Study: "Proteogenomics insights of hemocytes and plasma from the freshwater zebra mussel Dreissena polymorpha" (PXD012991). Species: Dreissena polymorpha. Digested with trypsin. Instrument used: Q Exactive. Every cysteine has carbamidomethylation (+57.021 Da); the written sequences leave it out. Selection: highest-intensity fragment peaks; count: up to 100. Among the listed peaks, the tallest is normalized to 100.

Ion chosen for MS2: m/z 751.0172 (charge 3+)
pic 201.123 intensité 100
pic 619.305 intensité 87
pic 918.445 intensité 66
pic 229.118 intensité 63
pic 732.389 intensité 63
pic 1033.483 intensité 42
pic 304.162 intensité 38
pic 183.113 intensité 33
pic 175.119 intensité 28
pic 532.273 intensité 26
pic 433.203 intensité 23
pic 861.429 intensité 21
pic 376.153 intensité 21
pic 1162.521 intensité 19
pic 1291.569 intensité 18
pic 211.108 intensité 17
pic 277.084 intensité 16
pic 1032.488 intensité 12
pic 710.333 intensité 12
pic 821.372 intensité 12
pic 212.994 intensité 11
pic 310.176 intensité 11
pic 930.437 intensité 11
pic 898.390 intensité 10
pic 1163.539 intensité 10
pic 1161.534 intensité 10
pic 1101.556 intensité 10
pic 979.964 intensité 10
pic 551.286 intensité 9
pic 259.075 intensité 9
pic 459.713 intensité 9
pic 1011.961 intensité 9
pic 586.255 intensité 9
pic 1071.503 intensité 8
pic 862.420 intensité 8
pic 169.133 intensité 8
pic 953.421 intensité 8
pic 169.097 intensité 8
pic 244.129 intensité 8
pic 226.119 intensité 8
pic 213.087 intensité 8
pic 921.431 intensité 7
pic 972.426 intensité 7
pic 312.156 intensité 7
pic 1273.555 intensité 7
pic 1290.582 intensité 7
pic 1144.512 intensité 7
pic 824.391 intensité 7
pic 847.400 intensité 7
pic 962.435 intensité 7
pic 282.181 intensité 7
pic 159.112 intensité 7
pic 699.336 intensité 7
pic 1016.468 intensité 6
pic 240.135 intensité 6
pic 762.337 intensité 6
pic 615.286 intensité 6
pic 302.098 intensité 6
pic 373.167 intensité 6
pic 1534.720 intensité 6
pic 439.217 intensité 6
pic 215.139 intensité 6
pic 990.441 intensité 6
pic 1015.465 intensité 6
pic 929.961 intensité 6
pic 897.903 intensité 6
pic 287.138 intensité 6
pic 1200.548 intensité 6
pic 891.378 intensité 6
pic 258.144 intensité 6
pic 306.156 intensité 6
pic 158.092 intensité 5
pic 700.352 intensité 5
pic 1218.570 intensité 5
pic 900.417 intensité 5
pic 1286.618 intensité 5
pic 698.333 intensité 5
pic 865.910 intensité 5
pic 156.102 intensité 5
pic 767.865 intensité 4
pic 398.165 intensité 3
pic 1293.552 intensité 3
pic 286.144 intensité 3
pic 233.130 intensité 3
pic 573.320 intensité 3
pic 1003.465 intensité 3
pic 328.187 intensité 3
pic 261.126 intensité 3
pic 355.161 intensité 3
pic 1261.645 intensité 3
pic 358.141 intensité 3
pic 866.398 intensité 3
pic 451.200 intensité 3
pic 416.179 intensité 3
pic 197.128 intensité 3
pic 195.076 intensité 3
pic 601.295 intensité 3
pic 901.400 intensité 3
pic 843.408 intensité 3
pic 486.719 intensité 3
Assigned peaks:
  175.119 y(1) +R
  304.162 y(2) +E
  433.203 y(3) +E
  532.273 y(4) +V
  619.305 y(5) +S
  732.389 y(6) +L
  861.429 y(7) +E
  918.445 y(8) +G
  1033.483 y(9) +N[Deamidated]
  1162.521 y(10) +E
  1291.569 y(11) +E
  710.333 y(12)^2 +K
  824.391 y(14)^2 +LD
  897.903 y(15)^2 +M[Oxidation]
  962.435 y(16)^2 +E
  1011.961 y(17)^2 +V
  229.118 b(2) +EV
  328.187 b(3) +V
  158.092 y(1)-NH3
  287.138 y(2)-NH3
  416.179 y(3)-NH3
  601.295 y(5)-H2O
  1015.465 y(9)-H2O
  1144.512 y(10)-H2O
  1273.555 y(11)-H2O
  865.910 y(15)-CH4SO^2
  953.421 y(16)-H2O^2
  979.964 y(17)-CH4SO^2
  211.108 b(2)-H2O
  310.176 b(3)-H2O
  439.217 b(4)-H2O
  586.255 b(5)-H2O
  699.336 b(6)-H2O
  1071.503 b(9)-H2O
  1200.548 b(10)-H2O
  901.400 b(16)-NH3^2
  201.123 a(2)
  233.130 M[Oxidation]L-CO internal
  240.135 KE-H2O internal
  244.129 DK internal
  258.144 KE internal
  259.075 EM[Oxidation]-H2O internal
  261.126 M[Oxidation]L internal
  277.084 EM[Oxidation] internal
  302.098 EN[Deamidated]G internal
  358.141 VEM[Oxidation]-H2O internal
  376.153 VEM[Oxidation] internal
  1016.468 y(9)-H2O 13C
Proposed peptide: EVVEM[Oxidation]LDKEEN[Deamidated]GELSVEER
How sure: firm
Modifications: oxidation on M5 and deamidation on N11
Mass error: +3.9 ppm
Cleavages seen: 16 of 18
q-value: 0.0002
From protein: 14-3-3 domain-containing protein (DPMN_189858, A0A9D4IB75)
Protein positions: 29-47
Neutral mass: 2250.030 Da
Order not fixed by the main ion series: E1-V2, L6-D7